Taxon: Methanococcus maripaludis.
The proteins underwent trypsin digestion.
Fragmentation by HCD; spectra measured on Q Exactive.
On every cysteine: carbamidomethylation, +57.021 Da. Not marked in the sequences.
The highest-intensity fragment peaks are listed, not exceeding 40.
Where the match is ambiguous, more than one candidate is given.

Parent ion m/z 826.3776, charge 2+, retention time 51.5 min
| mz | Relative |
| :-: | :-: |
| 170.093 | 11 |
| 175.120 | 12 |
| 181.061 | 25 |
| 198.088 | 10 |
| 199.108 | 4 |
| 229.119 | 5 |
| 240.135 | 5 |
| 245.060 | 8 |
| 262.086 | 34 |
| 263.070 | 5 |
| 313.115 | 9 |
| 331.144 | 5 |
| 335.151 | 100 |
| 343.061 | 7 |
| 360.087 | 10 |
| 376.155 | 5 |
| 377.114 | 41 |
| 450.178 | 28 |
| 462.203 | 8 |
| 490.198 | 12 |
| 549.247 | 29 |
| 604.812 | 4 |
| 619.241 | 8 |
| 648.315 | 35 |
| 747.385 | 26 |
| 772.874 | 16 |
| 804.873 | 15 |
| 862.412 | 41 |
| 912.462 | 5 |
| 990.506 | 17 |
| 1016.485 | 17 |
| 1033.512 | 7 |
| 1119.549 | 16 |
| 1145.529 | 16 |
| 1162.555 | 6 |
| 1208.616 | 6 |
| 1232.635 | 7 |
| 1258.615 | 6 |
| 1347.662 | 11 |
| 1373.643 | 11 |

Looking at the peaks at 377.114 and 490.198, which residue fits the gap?
Measured gap 113.084 versus residue mass 113.084: a match to leucine or isoleucine (L/I).

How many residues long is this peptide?
Its length is 13 residues.

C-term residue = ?
Arginine, i.e. R.

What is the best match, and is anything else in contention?
NM[+15.9949]DLEK[+43.0058]DVVVDCR (90%)

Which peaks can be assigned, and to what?
175.12 y1 +R, 335.15 y2 +C, 450.18 y3 +D, 549.25 y4 +V, 648.32 y5 +V, 747.39 y6 +V, 862.41 y7 +D, 1033.51 y8 +K[+43.0058], 1162.56 y9 +E, 262.09 b2 +NM[+15.9949], 377.11 b3 +D, 490.20 b4 +L, 619.24 b5 +E, 1016.49 y8-NH3, 1145.53 y9-NH3, 1258.62 y10-NH3, 1373.64 y11-NH3, 198.09 b2-CH4SO, 245.06 b2-NH3, 313.12 b3-CH4SO, 360.09 b3-NH3, 462.20 a4, 229.12 internal DL, 263.07 internal M[+15.9949]D, 376.16 internal M[+15.9949]DL

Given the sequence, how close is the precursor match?
Expected m/z 826.3744; deviation +3.9 ppm.

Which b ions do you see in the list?
b2, b3, b4 and b5.